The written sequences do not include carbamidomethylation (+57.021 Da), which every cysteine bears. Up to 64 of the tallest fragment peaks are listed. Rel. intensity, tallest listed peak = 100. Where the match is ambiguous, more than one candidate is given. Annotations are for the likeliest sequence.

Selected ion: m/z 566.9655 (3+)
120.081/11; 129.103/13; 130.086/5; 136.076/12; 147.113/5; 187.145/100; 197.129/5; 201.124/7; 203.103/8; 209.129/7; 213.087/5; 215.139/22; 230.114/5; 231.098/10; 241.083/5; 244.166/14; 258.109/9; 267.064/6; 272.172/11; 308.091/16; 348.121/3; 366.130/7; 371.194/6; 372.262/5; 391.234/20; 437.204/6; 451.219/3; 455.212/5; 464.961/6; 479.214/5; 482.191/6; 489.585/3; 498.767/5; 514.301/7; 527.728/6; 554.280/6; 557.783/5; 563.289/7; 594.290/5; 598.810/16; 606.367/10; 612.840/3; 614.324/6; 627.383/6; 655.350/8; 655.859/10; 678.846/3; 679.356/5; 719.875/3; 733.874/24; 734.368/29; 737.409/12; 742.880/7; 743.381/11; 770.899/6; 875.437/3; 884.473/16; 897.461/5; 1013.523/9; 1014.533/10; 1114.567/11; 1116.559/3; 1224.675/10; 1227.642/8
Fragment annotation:
147.113 y1+ +K
391.234 y3+ +PF
606.367 y5+ +SK
737.409 y6+ +M
884.473 y7+ +F
1013.523 y8+ +E
1114.567 y9+ +T
557.783 y9++
1227.642 y10+ +L
614.324 y10++
678.846 y11++ +E
742.880 y12++ +Q
215.139 b2+ +TI
129.103 y1-H2O+
130.086 y1-NH3+
733.874 y12-H2O++
734.368 y12-NH3++
197.129 b2-H2O+
455.212 b4-NH3+
187.145 a2+
203.103 internal-TE-CO
213.087 internal-TE-H2O
230.114 internal-QE-CO
231.098 internal-TE
258.109 internal-QE
371.194 internal-IQE
120.081 F immonium
743.381 y12++ iso1
1014.533 y8+ iso1
Putative peptide: TIQELTEFMSKPFK
Match confidence: high
Alternatives: none
Formula: C78H123N17O23S
Error: +2.8 ppm
Bonds covered: 10 of 13
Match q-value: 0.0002
From protein: Putative vitellogenin-1 (A0A4D5RGV6)
Position in protein: 94-107
Neutral mass: 1697.875 Da

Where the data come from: Sample details: organism: Ixodes scapularis; material: saliva. Digestion was done with trypsin. The experiment used Q Exactive as its mass spectrometer.